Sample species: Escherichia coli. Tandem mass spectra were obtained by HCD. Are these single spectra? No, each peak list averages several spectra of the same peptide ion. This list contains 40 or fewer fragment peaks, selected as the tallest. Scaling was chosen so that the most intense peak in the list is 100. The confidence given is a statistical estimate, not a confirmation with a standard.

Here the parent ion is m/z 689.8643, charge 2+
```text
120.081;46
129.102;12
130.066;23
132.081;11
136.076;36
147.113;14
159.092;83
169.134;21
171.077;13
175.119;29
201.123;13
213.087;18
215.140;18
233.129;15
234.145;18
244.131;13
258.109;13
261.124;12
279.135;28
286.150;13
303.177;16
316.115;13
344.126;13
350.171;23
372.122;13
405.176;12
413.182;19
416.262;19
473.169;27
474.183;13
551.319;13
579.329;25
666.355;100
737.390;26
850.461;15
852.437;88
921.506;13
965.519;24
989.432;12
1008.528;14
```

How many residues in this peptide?
It contains 13 residues.

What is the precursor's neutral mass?
1377.714 Da, which is the difference m/z − 1.00728 multiplied by 2.

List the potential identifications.
QELSALADFAVSK, very high

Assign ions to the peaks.
m/z 147.113: y1
m/z 234.145: y2
m/z 551.319: y5
m/z 666.355: y6
m/z 737.390: y7
m/z 850.461: y8
m/z 921.506: y9
m/z 1008.528: y10
m/z 258.109: b2
m/z 129.102: y1-18
m/z 405.176: internal-ADFA
m/z 120.081: Imm-F

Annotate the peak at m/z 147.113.
Peak m/z 147.113 -> y1: the last residue (K), charge 1+.

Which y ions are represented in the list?
y1, y2, y5, y6, y7, y8, y9 and y10.